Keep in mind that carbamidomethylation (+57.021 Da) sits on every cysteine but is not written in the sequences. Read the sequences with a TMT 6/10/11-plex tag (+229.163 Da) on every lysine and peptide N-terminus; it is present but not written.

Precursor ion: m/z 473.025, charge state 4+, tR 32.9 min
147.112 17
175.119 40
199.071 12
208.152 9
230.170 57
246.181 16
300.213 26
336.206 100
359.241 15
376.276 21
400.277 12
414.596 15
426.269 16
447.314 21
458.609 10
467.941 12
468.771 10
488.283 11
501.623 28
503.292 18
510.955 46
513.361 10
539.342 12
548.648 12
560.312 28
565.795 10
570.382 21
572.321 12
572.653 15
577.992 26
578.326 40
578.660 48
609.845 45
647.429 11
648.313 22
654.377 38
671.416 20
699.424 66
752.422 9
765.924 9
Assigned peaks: y1 (175.119) | tag ion (230.170) | b4++ (336.206) | y3 (359.241) | b7+++ (414.596) | b2-NH3 (426.269) | b8+++ (467.941) | prec-NH3++++ (468.771) | y4 (488.283) | y6++ (503.292) | b9+++ (510.955) | b10+++ (548.648) | y7++ (560.312) | y8++ (609.845) | y5 (648.313) | b4-NH3 (654.377) | b9++ (765.924)
Possible peptides:
#1 RGLDVNKCEIAR (99%)
Modified residues: only the fixed ones
Share of listed intensity explained: 51%
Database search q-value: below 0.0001
Source protein: Coronin-1C (CORO1C, Q9ULV4)
Order taken from the database: R1-D4

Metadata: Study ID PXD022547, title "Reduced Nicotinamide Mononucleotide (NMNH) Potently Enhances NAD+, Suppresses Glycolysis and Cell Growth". Sample from Homo sapiens. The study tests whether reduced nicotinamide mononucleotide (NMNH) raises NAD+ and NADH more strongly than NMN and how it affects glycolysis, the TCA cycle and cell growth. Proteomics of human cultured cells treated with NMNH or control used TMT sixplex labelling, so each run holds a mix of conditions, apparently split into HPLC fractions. Proteolysis: trypsin. Note that the data were acquired on Orbitrap Fusion Lumos with HCD fragmentation.